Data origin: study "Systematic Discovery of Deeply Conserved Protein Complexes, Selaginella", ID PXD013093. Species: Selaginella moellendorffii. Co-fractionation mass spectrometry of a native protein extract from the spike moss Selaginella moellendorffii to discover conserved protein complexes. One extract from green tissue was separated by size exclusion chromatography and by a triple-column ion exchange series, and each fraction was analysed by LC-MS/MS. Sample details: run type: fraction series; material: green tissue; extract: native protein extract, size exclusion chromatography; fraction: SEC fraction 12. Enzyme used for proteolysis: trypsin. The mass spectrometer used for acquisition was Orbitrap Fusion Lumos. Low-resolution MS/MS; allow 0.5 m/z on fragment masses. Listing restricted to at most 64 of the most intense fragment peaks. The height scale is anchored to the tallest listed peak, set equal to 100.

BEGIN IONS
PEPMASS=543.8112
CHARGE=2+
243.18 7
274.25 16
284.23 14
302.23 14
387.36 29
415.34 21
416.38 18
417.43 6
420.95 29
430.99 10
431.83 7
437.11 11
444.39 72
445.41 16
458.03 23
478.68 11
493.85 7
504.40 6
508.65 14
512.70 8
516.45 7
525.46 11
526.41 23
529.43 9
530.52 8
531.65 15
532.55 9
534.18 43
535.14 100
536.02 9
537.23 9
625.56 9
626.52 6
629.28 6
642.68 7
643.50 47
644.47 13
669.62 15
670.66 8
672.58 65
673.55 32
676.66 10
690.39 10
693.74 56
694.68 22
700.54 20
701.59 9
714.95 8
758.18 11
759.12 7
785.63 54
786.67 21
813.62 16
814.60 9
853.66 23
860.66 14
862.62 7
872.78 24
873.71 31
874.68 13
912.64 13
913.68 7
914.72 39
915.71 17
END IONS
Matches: {"ATEIEVGIVR": 0.99}
Molecular formula: C47H83N13O16
Error: -0.2 ppm
Matched intensity: 58%
From protein: Proteasome subunit alpha type (SELMODRAFT_272088, D8T290)
Protein's organism: Selaginella moellendorffii
Order not shown by the fragments: E5-V6
Matched peaks: a3 or y2 (274.25), b3-18 (284.23), b3 (302.23), y3 (387.36), b4 (415.34), y4 (444.39), y4 M+1 (445.41), y8^2 (458.03), y9^2 (508.65), a5 (516.45), b5-18 (526.41), precursor-18^2 (535.14), b6 (643.50), b6 M+1 (644.47), y6 (672.58), y6 M+1 (673.55), b7 (700.54), b7 M+1 (701.59), y7 (785.63), y7 M+1 (786.67), b8 (813.62), b8 M+1 (814.60), b9 (912.64), b9 M+1 (913.68), y8 (914.72), y8 M+1 (915.71)